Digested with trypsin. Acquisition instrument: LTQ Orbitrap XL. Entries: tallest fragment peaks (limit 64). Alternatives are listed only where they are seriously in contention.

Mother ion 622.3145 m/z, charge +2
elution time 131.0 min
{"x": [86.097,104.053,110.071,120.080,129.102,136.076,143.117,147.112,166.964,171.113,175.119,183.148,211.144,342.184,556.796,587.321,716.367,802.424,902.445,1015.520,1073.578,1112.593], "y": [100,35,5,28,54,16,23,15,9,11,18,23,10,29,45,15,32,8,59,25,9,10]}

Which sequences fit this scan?
* MPLWEQGVQR [99%]

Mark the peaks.
mz,ion
86.10,immonium L/I
104.05,immonium M
175.12,y(1)
183.15,internal PL-CO
211.14,internal PL
342.18,b(3)
556.80,y(9)++
587.32,y(5)
716.37,y(6)
902.45,y(7)
1015.52,y(8)
1112.59,y(9)

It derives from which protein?
dTDP-4-dehydrorhamnose reductase (rfbD, Q88LZ2), residues 285 to 294.

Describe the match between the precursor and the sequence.
Error in ppm: -2.8 (calculated m/z 622.3162).

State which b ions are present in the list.
b3.